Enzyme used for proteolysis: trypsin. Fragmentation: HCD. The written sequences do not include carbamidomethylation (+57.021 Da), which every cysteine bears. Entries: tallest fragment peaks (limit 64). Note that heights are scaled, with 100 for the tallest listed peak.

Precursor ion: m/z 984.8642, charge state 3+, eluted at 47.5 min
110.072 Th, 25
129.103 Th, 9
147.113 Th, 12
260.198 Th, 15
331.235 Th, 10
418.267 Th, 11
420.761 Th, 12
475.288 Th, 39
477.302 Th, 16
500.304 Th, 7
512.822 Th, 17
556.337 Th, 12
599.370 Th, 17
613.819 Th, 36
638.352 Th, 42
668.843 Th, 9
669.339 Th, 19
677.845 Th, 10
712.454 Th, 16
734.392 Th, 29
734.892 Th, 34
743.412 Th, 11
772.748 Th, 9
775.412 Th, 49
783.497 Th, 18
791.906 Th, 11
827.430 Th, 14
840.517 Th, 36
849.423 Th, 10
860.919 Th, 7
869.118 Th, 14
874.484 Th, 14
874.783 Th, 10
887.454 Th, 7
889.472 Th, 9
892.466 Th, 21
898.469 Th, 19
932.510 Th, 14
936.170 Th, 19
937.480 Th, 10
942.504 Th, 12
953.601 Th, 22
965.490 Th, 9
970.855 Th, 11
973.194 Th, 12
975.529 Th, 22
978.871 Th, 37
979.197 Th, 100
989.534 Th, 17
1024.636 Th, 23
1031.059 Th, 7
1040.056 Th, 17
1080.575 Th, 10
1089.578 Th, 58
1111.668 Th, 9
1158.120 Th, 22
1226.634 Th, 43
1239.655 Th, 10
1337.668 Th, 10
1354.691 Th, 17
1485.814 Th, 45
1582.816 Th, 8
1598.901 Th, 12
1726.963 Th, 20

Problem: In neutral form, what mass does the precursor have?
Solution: 2951.571 Da, calculated as (m/z − 1.00728) × 3.

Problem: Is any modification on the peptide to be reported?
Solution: No modifications to list.

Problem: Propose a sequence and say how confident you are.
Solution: {"RVLMVLAGLASSTADIQHNTVHYGSALK": "high"}

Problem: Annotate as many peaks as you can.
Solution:
110.072 → Imm-H
129.103 → y1-H2O
147.113 → y1
260.198 → y2
331.235 → y3
418.267 → y4
420.761 → b8^2
475.288 → y5
477.302 → b9^2
500.304 → b4
512.822 → b10^2
556.337 → b11^2
599.370 → b5
613.819 → y11^2
638.352 → y6
668.843 → y12-H2O^2
669.339 → y12-NH3^2
677.845 → y12^2
712.454 → b6
734.392 → y13^2
734.892 → b15-NH3^2
743.412 → b15^2
775.412 → y7
783.497 → b7
791.906 → y14^2
827.430 → y15^2
840.517 → b8
874.484 → y8
932.510 → b18^2
953.601 → b9
975.529 → y9
978.871 → precursor-H2O^3
979.197 → precursor-NH3^3
989.534 → b19^2
1024.636 → b10
1031.059 → b20-H2O^2
1040.056 → b20^2
1080.575 → b21-H2O^2
1089.578 → y10
1111.668 → b11
1158.120 → b22^2
1226.634 → y11
1239.655 → b23^2
1337.668 → y12-NH3
1354.691 → y12
1485.814 → b15
1582.816 → y14
1598.901 → b16
1726.963 → b17

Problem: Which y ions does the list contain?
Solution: y1, y2, y3, y4, y5, y6, y7, y8, y9, y10, y11, y12, y13, y14 and y15.

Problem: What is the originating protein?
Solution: Carbohydrate sulfotransferase 8 (CHST8, Q9H2A9), residues 207 to 234.

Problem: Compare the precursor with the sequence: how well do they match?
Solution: Compared with the calculated m/z (984.8623), the error amounts to +1.9 ppm.

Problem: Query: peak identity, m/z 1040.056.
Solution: The m/z 1040.056 peak is b20^2, meaning the first 20 residues (RVLMVLAGLASSTADIQHNT), charge 2+.